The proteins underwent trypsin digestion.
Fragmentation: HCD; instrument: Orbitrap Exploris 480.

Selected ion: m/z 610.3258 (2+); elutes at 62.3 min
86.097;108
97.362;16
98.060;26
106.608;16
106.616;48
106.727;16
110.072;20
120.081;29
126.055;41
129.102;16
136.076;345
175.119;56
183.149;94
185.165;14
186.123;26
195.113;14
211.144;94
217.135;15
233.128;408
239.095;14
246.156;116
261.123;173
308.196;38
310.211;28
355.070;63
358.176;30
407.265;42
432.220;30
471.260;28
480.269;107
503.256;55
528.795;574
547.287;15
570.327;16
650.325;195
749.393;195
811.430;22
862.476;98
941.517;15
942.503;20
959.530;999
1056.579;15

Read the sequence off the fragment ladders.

Taking the precursor at m/z 610.3258 with its charge of 2+, we get a neutral mass of 1218.637 Da.

y series, read from the C-terminus, starting from water plus a proton (19.018):
y1 175.119: +156.101 = R
y2 246.156: +71.037 = A
y(n) 432.220: +186.064 = a mass that would fit W, or A + D, or E + G
y(n) 503.256: +71.036 = A
y(n) 650.325: +147.069 = F
y(n) 749.393: +99.068 = V
y(n) 862.476: +113.083 = L/I
y(n) 959.530: +97.054 = P
y(n) 1056.579: +97.049 = P
How far from the last y ion to MH+? 163.07 = Y

The b series is read from the N-terminus and starts from a proton (1.007):
b2 261.123: +260.116 = a mass that would fit L/I + M(+15.99), or P + Y
b3 358.176: +97.053 = P
b4 471.260: +113.084 = L/I
b5 570.327: +99.067 = V

Partial sequence: YPPLVFA(186.064 Da)AR. L stands for leucine or isoleucine, which have the same mass.

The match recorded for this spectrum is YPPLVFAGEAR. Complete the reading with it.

The gap of 186.064 is GE, calculated 186.064.
Whole peptide: calculated 1218.640 Da, measured 1218.637.

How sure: 0.99
Fragment ions: 175.119 (y(1)); 246.156 (y(2)); 432.220 (y(4)); 503.256 (y(5)); 650.325 (y(6)); 749.393 (y(7)); 862.476 (y(8)); 959.530 (y(9)); 480.269 (y(9)++); 1056.579 (y(10)); 528.795 (y(10)++); 261.123 (b(2)); 358.176 (b(3)); 471.260 (b(4)); 570.327 (b(5)); 941.517 (y(9)-H2O); 942.503 (y(9)-NH3); 233.128 (a(2)); 183.149 (int(PL-CO)); 195.113 (int(PP)); 211.144 (int(PL)); 308.196 (int(PPL)); 310.211 (int(PLV)); 407.265 (int(PPLV)); 86.097 (imm L/I); 120.081 (imm F); 136.076 (imm Y)